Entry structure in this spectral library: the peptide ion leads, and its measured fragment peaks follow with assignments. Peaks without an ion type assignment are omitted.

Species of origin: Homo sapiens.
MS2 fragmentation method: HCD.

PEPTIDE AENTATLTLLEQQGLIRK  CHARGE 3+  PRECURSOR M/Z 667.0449
ion 101.072: 13 = imm. Q; ion 102.056: 31 = imm. E; ion 129.103: 39 = y1-H2O+; ion 130.086: 20 = y1-NH3+
ion 143.118: 10 = int. GL-CO; ion 147.113: 45 = y1+; ion 171.113: 11 = int. GL; ion 173.092: 100 = a2+
ion 187.144: 16 = int. TL-CO; ion 201.087: 60 = b2+; ion 215.139: 18 = int. TL; ion 216.098: 31 = int. NT
ion 303.213: 13 = y2+; ion 315.130: 14 = b3+; ion 586.405: 17 = y5+; ion 599.367: 12 = y10++
ion 649.895: 28 = y11++; ion 706.434: 17 = y12++; ion 706.940: 22 = y12++ 13C; ion 714.465: 20 = y6+
ion 748.445: 12 = y13-NH3++; ion 756.959: 55 = y13++; ion 792.483: 41 = y14++; ion 842.520: 21 = y7+
ion 843.000: 17 = y15++; ion 891.014: 10 = y16-H2O++; ion 891.515: 22 = y16-NH3++; ion 900.024: 45 = y16++
ion 971.572: 35 = y8+; ion 1084.652: 29 = y9+; ion 1197.720: 17 = y10+; ion 1298.789: 24 = y11+
Estimated confidence: 99%

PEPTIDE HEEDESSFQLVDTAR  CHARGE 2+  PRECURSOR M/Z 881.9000
ion 175.119: 42 = y1+; ion 239.114: 45 = a2+; ion 245.077: 8 = int. ED; ion 249.099: 30 = b2-H2O+
ion 267.109: 100 = b2+; ion 347.204: 61 = y3+; ion 378.141: 30 = b3-H2O+; ion 462.232: 32 = y4+
ion 511.184: 38 = b4+; ion 561.297: 13 = y5+; ion 640.217: 22 = b5+; ion 674.385: 13 = y6+
ion 802.442: 12 = y7+; ion 943.344: 9 = b8-H2O+; ion 949.511: 30 = y8+; ion 1019.515: 10 = y9-NH3+
ion 1036.543: 30 = y9+; ion 1123.574: 58 = y10+; ion 1202.490: 11 = b10+; ion 1478.691: 11 = y13-H2O+
ion 1496.686: 72 = y13+; ion 1625.729: 37 = y14+
Estimated confidence: 99%

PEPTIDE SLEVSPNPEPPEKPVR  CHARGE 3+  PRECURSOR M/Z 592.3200
ion 157.097: 3 = int. SP-CO; ion 167.081: 3 = int. SP-H2O; ion 173.128: 95 = a2+; ion 175.119: 3 = y1+
ion 183.112: 8 = b2-H2O+; ion 184.107: 7 = int. PN-CO; ion 185.091: 3 = int. SP; ion 187.108: 3 = int. VS
ion 199.107: 3 = int. PE-CO; ion 201.123: 68 = b2+; ion 212.102: 38 = int. PN; ion 227.103: 13 = int. PE
ion 229.117: 4 = int. EV; ion 243.133: 7 = int. LE; ion 299.135: 4 = int. SPN; ion 330.165: 43 = b3+
ion 341.145: 3 = int. NPE; ion 363.218: 3 = y6++; ion 371.238: 4 = y3+; ion 411.744: 63 = y7++
ion 429.232: 10 = b4+; ion 438.196: 11 = int. PNPE; ion 499.334: 9 = y4+; ion 524.792: 49 = y9++
ion 581.809: 14 = y10++; ion 621.819: 3 = y11-NH3++; ion 630.339: 60 = y11++; ion 665.342: 3 = y12-NH3++
ion 673.854: 52 = y12++; ion 714.384: 3 = y13-H2O++; ion 723.390: 13 = y13++; ion 725.433: 8 = y6+
ion 778.900: 3 = y14-H2O++; ion 779.407: 9 = y14-NH3++; ion 787.914: 16 = y14++; ion 822.481: 100 = y7+
ion 951.535: 3 = y8+; ion 1048.578: 53 = y9+; ion 1162.626: 3 = y10+
Estimated confidence: 90%

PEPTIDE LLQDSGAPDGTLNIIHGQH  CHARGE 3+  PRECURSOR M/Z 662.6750
ion 101.071: 39 = imm. Q; ion 110.072: 24 = imm. H; ion 156.077: 33 = y1+; ion 199.181: 72 = a2+
ion 213.087: 12 = int. PD; ion 227.176: 28 = b2+; ion 242.078: 8 = int. DSG-H2O; ion 242.150: 14 = int. LQ
ion 244.093: 16 = int. QD; ion 260.088: 11 = int. DSG; ion 331.126: 16 = int. QDS; ion 341.157: 23 = y3+
ion 355.234: 9 = b3+; ion 357.178: 7 = int. LQD; ion 478.216: 34 = y4+; ion 545.293: 9 = y10++
ion 591.300: 29 = y5+; ion 602.806: 7 = y11++; ion 642.328: 15 = y12-H2O++; ion 642.827: 17 = y12-NH3++
ion 651.335: 100 = y12++; ion 686.850: 10 = y13++; ion 758.875: 14 = y15++; ion 816.386: 15 = y16++
ion 818.425: 25 = y7+; ion 871.419: 7 = y17-H2O++; ion 871.911: 17 = y17-NH3++; ion 931.513: 16 = y8+
ion 1032.547: 7 = y9+; ion 1089.574: 10 = y10+; ion 1301.658: 32 = y12+
Estimated confidence: 99%

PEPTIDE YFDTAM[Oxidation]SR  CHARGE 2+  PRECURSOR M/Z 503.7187
ion 120.081: 29 = imm. F; ion 136.076: 100 = imm. Y; ion 158.093: 3 = y1-NH3+; ion 175.119: 13 = y1+
ion 217.082: 2 = int. DT; ion 235.107: 2 = int. FD-CO; ion 245.124: 5 = y2-NH3+; ion 262.151: 5 = y2+
ion 263.103: 3 = int. FD; ion 283.144: 44 = a2+; ion 311.139: 4 = b2+; ion 345.187: 2 = y3-CH4SO+
ion 409.186: 3 = y3+; ion 416.225: 6 = y4-CH4SO+; ion 426.165: 1 = b3+; ion 480.223: 7 = y4+
ion 517.273: 24 = y5-CH4SO+; ion 581.271: 16 = y5+; ion 632.300: 61 = y6-CH4SO+; ion 678.287: 5 = y6-H2O+
ion 696.298: 36 = y6+; ion 779.368: 25 = y7-CH4SO+; ion 843.367: 11 = y7+
Estimated confidence: 99%